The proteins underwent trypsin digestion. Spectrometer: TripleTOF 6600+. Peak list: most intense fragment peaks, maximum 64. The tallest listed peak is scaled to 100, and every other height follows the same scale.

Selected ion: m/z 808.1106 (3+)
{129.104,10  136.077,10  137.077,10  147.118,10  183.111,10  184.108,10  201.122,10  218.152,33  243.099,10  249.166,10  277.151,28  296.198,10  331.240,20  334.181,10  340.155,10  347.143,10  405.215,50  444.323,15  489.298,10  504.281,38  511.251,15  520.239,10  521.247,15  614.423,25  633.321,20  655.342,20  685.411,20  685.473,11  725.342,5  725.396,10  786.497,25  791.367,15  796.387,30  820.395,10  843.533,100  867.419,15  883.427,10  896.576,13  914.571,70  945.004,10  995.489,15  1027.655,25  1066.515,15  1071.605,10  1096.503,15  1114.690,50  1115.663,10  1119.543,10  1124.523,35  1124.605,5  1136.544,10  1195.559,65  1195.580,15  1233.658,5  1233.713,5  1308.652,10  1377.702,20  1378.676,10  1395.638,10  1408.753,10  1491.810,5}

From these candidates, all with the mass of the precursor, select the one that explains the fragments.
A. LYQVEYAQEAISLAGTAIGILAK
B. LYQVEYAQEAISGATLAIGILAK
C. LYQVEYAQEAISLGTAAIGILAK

The answer is A. How many b and y ions does each candidate match? 20 for A, 17 for B and 18 for C.

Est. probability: 0.99
What each peak is: 129.104 = y1-H2O, 136.077 = Imm-Y, 201.122 = y2-NH3, 218.152 = y2, 277.151 = b2, 331.240 = y3, 405.215 = b3, 444.323 = y4, 504.281 = b4, 520.239 = YQVE internal, 614.423 = y6, 633.321 = b5, 685.473 = y7, 786.497 = y8, 796.387 = b6, 843.533 = y9, 867.419 = b7, 914.571 = y10, 995.489 = b8, 1027.655 = y11, 1114.690 = y12, 1124.523 = b9, 1195.559 = b10, 1308.652 = b11, 1378.676 = b12-NH3